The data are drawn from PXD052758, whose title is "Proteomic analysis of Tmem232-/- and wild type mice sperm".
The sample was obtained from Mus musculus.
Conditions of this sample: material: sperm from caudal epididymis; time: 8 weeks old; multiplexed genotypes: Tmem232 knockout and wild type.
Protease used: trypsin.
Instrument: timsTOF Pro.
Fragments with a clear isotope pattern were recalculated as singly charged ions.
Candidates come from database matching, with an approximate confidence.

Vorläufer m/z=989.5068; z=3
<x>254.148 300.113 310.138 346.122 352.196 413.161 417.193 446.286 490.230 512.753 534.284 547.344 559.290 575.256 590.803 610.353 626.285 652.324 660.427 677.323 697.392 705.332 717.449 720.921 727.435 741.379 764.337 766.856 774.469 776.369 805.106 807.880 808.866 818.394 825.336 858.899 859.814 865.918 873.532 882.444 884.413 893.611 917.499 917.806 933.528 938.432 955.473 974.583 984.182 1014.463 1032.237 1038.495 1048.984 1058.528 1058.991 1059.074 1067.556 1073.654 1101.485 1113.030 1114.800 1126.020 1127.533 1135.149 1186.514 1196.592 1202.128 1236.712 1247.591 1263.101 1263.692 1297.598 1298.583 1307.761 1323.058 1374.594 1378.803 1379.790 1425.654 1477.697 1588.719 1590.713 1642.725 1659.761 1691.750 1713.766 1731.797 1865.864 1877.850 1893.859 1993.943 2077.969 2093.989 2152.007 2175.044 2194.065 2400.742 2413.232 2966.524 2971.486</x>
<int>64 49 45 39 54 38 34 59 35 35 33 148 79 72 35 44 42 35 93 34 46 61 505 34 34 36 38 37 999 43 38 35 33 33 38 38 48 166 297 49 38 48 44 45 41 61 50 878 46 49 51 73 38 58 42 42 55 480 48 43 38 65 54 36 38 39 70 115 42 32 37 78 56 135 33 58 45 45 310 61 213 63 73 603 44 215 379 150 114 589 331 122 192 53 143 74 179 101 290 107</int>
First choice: YLHENLEDSPVQYAAYVTVGGITSVIK
Confidence: 0.99
Modifications: none; Theoretical neutral mass: 2965.5073 Da; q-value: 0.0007; Source protein: Saccharopine dehydrogenase-like oxidoreductase (Sccpdh, Q8R127); Position in protein: 262-288; Neutral mass: 2965.499 Da
Ions assigned:
mz,ion
547.344,y5
559.290,internal PVQYA
610.353,y12-NH3(2+)
660.427,y6
717.449,y7
774.469,y8
865.918,b15(2+)
873.532,y9
933.528,y18(2+)
938.432,b16-H2O(2+)
974.583,y10
1014.463,b8
1038.495,b18-H2O(2+)
1073.654,y11
1101.485,b9
1236.712,y12
1297.598,b11
1307.761,y13
1378.803,y14
1425.654,b12
1588.719,b13
1642.725,b14-NH3
1659.761,b14
1713.766,b15-NH3
1865.864,a16
1893.859,b16
2093.989,b18
2175.044,b19-H2O
2966.524,precursor